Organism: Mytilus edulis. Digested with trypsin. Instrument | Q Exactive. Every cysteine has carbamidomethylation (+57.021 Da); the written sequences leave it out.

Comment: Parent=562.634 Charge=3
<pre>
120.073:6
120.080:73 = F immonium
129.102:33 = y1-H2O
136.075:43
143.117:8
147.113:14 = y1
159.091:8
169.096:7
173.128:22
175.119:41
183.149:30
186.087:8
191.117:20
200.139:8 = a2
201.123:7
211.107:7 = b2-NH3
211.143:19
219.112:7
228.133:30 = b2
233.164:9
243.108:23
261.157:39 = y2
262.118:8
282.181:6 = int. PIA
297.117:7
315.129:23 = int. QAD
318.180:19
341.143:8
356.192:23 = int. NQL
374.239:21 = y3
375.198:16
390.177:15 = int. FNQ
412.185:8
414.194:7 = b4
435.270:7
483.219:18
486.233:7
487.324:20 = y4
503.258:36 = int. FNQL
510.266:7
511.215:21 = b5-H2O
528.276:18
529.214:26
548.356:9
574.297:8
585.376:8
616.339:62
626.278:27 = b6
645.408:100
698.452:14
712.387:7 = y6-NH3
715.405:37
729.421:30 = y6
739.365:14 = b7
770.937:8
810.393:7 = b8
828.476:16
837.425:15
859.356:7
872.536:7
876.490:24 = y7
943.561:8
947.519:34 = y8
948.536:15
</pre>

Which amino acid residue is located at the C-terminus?
That is lysine (K).

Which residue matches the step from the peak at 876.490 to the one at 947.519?
Observed 71.029, residue mass 71.037, matched to alanine (A).

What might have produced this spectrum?
VQADDPIAFNQLINK (high)
Likely co-fragmented peptide: QTQAVVNAGAVPLFLR, charge 3, m/z 561.99; its peaks: 175.119 y1; 435.270 y3; 528.276 b5; 548.356 y4; 645.408 y5; 872.536 y8